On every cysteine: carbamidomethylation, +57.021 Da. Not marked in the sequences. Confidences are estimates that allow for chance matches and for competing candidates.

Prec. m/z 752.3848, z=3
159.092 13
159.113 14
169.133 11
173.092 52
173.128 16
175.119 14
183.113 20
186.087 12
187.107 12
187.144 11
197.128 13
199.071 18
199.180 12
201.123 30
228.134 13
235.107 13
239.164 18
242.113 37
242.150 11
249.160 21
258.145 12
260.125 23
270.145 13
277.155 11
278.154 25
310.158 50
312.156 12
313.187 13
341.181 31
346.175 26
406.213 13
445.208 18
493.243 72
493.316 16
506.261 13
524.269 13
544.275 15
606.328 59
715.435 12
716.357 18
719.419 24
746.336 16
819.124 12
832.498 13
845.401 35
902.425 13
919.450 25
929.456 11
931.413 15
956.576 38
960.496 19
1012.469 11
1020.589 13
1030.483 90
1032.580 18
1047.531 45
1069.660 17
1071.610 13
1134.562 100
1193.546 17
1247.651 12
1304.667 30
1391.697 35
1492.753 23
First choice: TASVFGSITSGISSK[Biotin]LSQMK
How sure: 0.90
PTMs: biotinylation on K15
Formula: C97H163N25O32S2
Calculated monoisotopic mass: 2254.1337 Da
Mass error: -0.5 ppm
Matched intensity: 48%
Bond coverage: 14 of 19
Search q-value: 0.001
Order taken from the database: T1-A2, V4-F5, G6-I8, M19-K20
Assigned peaks: 1134.562 y8; 493.243 y4; 606.328 y5; 173.092 b2; 1047.531 y7; 242.113 b3-H2O; 1391.697 y11; 341.181 b4-H2O; 1304.667 y10; 201.123 internal-SI; 278.154 y2; 1492.753 y12; 260.125 b3; 183.113 internal-SI-H2O; 960.496 y6; 173.128 internal-SI-CO; 159.113 internal-SV-CO; 406.213 y3; 506.261 b5; 524.269 y7++; 187.107 internal-SV; 1247.651 y9; 258.145 internal-ASV

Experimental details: Sample: Drosophila melanogaster. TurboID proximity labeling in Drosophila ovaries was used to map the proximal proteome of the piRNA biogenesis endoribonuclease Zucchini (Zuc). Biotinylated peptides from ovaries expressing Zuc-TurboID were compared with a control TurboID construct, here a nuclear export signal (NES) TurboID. Conditions of this sample: material: ovary; genotype: transgenic Zucchini-TurboID; treatment: bait: Zucchini-TurboID; extract: streptavidin-enriched biotinylated peptides. The protease here was trypsin. Instrument: Orbitrap Eclipse, HCD.